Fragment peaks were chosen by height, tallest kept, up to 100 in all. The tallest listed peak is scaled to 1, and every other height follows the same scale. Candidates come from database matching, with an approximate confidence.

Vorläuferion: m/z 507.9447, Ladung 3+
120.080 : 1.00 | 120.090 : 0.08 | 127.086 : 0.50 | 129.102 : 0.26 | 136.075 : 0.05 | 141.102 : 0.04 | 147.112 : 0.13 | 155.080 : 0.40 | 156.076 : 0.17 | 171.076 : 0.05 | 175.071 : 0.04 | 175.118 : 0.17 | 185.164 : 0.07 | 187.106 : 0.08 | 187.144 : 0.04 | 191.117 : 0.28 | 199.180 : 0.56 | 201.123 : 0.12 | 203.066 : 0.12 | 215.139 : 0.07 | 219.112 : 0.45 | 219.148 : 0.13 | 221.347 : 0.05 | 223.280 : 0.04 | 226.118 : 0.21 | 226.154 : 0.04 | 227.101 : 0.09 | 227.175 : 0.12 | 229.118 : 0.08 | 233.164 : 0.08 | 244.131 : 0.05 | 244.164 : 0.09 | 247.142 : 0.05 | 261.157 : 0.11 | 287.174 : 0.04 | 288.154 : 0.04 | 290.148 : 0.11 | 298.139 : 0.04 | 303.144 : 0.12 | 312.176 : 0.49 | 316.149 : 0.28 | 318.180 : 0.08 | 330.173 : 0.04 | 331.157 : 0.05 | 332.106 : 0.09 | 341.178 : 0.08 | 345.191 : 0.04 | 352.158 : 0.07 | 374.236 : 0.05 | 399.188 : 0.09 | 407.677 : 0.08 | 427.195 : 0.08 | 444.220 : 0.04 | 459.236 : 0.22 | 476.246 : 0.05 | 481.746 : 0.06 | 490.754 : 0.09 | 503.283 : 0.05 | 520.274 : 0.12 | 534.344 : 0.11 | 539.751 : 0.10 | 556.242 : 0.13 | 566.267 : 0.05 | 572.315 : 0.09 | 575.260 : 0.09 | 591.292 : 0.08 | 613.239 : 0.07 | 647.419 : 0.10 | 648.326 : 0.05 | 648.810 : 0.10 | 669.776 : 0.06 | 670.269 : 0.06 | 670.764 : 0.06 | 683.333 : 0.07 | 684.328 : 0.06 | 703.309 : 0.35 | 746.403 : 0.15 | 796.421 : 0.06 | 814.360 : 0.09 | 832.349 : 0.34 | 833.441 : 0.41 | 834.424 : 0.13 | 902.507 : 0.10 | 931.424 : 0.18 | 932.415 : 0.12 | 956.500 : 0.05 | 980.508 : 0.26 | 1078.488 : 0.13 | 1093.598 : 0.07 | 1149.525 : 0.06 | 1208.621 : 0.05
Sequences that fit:
1. LLSDLFSGK[Carboxymethyl]ELNK: moderate, 75%
2. other: very weak, 25%
Neutral mass: 1520.812 Da
Matched peaks:
147.112,y1
261.157,y2
374.236,y3
503.283,y4
345.191,y5^2+
746.403,y6
980.508,y8
490.754,y8^2+
1093.598,y9
1208.621,y10
648.326,y11^2+
227.175,b2
833.441,b8
129.102,y1-H2O
244.131,y2-NH3
481.746,y8-H2O^2+
199.180,a2
298.139,int LSD-H2O
316.149,int LSD
120.080,Imm-F

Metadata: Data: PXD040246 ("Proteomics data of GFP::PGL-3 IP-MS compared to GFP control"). The biological material was derived from Caenorhabditis elegans. Conditions of this sample: material: embryos; treatment: heat stress (26 °C); extract: GFP-Trap immunoprecipitation. The digest was prepared with trypsin. Measured on Orbitrap Exploris 480 (HCD).